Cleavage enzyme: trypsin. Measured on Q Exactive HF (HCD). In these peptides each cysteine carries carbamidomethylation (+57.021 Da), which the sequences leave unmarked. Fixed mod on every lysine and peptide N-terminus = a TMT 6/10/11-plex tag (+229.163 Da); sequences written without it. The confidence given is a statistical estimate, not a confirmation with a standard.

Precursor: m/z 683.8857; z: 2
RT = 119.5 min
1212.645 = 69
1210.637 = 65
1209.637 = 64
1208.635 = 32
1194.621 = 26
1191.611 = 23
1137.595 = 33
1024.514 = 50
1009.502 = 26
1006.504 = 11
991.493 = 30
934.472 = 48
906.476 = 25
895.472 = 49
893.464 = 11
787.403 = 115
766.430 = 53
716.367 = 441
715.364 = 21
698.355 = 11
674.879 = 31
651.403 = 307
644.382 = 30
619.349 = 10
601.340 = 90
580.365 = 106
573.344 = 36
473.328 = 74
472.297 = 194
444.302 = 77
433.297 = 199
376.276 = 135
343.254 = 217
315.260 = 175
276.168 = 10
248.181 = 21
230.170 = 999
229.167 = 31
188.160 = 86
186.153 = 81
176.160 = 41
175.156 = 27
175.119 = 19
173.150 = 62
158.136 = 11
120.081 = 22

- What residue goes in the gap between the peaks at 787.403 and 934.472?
  Gap of 147.069 observed, consistent with residue mass 147.068 for phenylalanine (F).

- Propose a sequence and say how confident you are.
  LEEDAFGK
Estimated probability: 99%
Runners-up: none

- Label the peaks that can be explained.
  y1 (376.28) | y2 (433.30) | y3 (580.37) | y4 (651.40) | y5 (766.43) | y6 (895.47) | y7 (1024.51) | b1 (343.25) | b2 (472.30) | b3 (601.34) | b4 (716.37) | b5 (787.40) | b6 (934.47) | b7 (991.49) | y7-H2O (1006.50) | b4-H2O (698.36) | a1 (315.26) | a2 (444.30) | a3 (573.34) | a6 (906.48) | precursor-H2O^2 (674.88) | imm F (120.08) | intact tag (230.17)

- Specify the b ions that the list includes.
  b1, b2, b3, b4, b5, b6 and b7.